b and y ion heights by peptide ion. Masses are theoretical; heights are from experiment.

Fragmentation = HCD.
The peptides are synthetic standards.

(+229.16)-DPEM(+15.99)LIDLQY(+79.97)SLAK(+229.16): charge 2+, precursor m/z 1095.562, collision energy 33
345.197 100 b1
376.276 74 y1
447.313 25 y2
560.397 9 y3
571.292 13 b3
647.429 16 y4
718.328 10 b4
831.412 13 b5
890.459 13 y5
944.496 16 b6
1059.523 29 b7
1131.601 34 y7
1172.607 10 b8
1246.628 25 y8
1359.712 7 y9
1472.796 8 y10
1845.927 12 y13

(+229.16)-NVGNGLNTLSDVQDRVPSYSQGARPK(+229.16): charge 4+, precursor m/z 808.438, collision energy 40
237.168 6 y2++
344.213 70 b1
376.276 27 y1
379.248 5 y5++
443.282 33 b2
473.328 77 y2
486.793 4 y7++
525.637 65 y12+++
563.979 3 y13+++
568.325 4 y8++
611.841 6 y9++
614.346 24 b4
639.688 100 y15+++
660.367 77 y10++
671.367 66 b5
709.901 30 y11++
744.736 4 y18+++
778.419 12 y19+++
784.451 50 b6
787.952 37 y12++
816.433 10 y20+++
845.465 8 y13++
873.135 7 y22+++
898.494 37 b7
906.974 11 b15++
909.495 6 y14++
911.149 9 y23+++
920.141 5 b24+++
930.156 11 y24+++
952.491 6 b25+++
956.508 10 b16++
959.029 27 y15++
963.179 12 y25+++
972.579 9 y7
999.542 28 b8
1016.542 14 y16++
1060.058 20 y17++
1112.626 9 b9
1116.600 19 y18++
1167.124 15 y19++
1222.674 9 y9
1224.146 25 y20++
1301.657 8 b23++
1309.198 8 y22++
1314.685 34 b11
1319.727 45 y10
1394.731 17 y24++
1656.839 5 b14

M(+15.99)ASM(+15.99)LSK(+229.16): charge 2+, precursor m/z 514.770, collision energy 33
219.080 43 b2
306.112 17 b3
362.217 9 y4++
376.276 49 y1
405.733 9 y5++
453.147 11 b4
463.308 100 y2
576.392 54 y3
723.427 18 y4
810.459 23 y5

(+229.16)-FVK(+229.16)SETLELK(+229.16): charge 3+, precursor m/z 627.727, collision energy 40
376.276 93 y1
377.239 74 b1
417.286 21 b3++
460.802 18 b4++
476.307 45 b2
489.360 87 y2
525.323 67 b5++
575.847 64 b6++
632.389 40 b7++
696.911 100 b8++
703.437 27 y8++
731.486 35 y4
752.971 34 y9++
753.453 39 b9++
832.534 46 y5
833.565 21 b3
920.597 5 b4
961.577 17 y6
1048.609 46 y7
1049.640 30 b5
1150.687 12 b6
1263.771 8 b7
1392.814 15 b8
1405.867 2 y8
1504.935 2 y9
1505.898 4 b9

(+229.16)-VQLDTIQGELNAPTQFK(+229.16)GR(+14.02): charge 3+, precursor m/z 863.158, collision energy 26
189.135 11 y1
246.156 11 y2
329.239 65 b1
439.774 11 y5++
457.297 30 b2
538.824 100 y7++
570.381 19 b3
574.343 40 y8++
603.414 10 y3
631.364 40 y9++
685.408 57 b4
687.906 77 y10++
752.428 11 y11++
780.938 33 y12++
786.456 29 b5
844.968 37 y13++
899.540 65 b6
901.510 17 y14++
952.034 81 y15++
1009.547 29 y16++
1027.599 31 b7
1076.641 85 y7
1084.620 10 b8
1130.118 55 y18++
1147.678 15 y8
1200.170 12 b18++
1213.663 40 b9
1261.721 23 y9
1326.747 13 b10
1440.790 11 b11
1511.827 21 b12

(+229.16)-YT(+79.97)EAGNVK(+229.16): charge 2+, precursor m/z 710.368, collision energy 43
376.276 100 y1
393.234 61 b1
475.344 36 y2
574.248 3 b2
589.387 16 y3
646.409 39 y4
703.290 4 b3
717.446 36 y5
846.488 28 y6

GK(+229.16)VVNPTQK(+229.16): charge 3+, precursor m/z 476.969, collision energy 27
303.195 6 y3++
351.721 100 y4++
364.237 5 b5++
376.276 42 y1
408.742 28 y5++
412.763 6 b6++
415.287 19 b2
463.287 11 b7++
504.334 56 y2
514.355 72 b3
605.382 21 y3
613.423 39 b4
702.435 71 y4
727.466 57 b5
816.478 29 y5

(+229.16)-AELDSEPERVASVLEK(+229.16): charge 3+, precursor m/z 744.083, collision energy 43
301.207 24 b1
376.276 100 y1
430.250 23 b2
505.318 22 y2
543.334 12 b3
565.858 9 y8++
618.402 19 y3
628.820 7 b9++
658.361 35 b4
678.906 17 y10++
717.471 5 y4
743.427 10 y11++
745.393 12 b5
786.943 11 y12++
804.503 7 y5
874.436 26 b6
974.608 5 y7
1100.531 5 b8

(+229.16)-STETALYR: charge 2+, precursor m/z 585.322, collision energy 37
175.119 100 y1
317.202 20 b1
338.182 13 y2
418.250 4 b2
451.266 2 y3
522.303 4 y4
547.292 12 b3
623.351 14 y5
648.340 18 b4
719.377 55 b5
752.394 3 y6
832.461 60 b6
853.441 16 y7
995.525 20 b7

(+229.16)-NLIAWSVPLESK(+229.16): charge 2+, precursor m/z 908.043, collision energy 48
344.213 100 b1
376.276 11 y1
457.297 70 b2
463.308 16 y2
570.381 41 b3
592.350 8 y3
641.418 29 b4
705.434 3 y4
802.487 17 y5
827.498 4 b5
901.556 1 y6
914.530 2 b6

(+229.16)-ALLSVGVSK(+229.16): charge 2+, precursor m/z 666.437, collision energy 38
301.207 100 b1
376.276 32 y1
414.291 90 b2
463.308 48 y2
527.375 46 b3
562.376 10 y3
614.407 38 b4
619.398 52 y4
713.476 13 b5
718.466 17 y5
770.497 16 b6
805.498 33 y6
869.566 10 b7
918.582 17 y7
956.598 4 b8
1031.666 11 y8

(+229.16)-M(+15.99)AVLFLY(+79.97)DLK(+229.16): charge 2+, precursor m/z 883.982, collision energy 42
376.276 76 y1
377.206 21 b1
448.243 21 b2
489.360 100 y2
547.311 22 b3
604.387 19 y3
660.395 13 b4
807.464 6 b5
847.416 14 y4
960.500 15 y5
1107.569 13 y6
1220.653 10 y7
1390.758 6 y9